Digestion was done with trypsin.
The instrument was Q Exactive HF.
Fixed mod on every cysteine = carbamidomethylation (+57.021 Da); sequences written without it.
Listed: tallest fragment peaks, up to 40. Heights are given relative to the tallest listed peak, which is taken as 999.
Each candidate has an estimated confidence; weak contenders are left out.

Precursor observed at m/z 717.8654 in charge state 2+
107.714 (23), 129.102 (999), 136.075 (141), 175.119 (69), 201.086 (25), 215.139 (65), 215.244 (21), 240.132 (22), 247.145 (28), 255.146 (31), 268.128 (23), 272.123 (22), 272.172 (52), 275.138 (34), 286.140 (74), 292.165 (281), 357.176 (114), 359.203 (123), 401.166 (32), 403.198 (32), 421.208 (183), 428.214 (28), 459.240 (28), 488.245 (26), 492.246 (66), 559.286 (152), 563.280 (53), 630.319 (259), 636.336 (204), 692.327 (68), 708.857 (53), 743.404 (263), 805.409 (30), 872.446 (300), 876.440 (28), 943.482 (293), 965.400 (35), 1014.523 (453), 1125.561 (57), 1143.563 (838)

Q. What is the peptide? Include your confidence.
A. YKEAAELAAESPR
P(correct): 99%

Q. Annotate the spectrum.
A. 136.075 [Y immonium]; 175.119 [y1]; 201.086 [internal EA]; 255.146 [y2-NH3]; 272.123 [internal EAA]; 272.172 [y2]; 275.138 [b2-NH3]; 292.165 [b2]; 359.203 [y3]; 401.166 [internal EAAE]; 403.198 [b3-H2O]; 421.208 [b3]; 428.214 [y8-NH3++]; 488.245 [y4]; 492.246 [b4]; 559.286 [y5]; 563.280 [b5]; 630.319 [y6]; 636.336 [y12++]; 692.327 [b6]; 708.857 [p-H2O++]; 743.404 [y7]; 805.409 [b7]; 872.446 [y8]; 876.440 [b8]; 943.482 [y9]; 1014.523 [y10]; 1125.561 [y11-H2O]; 1143.563 [y11]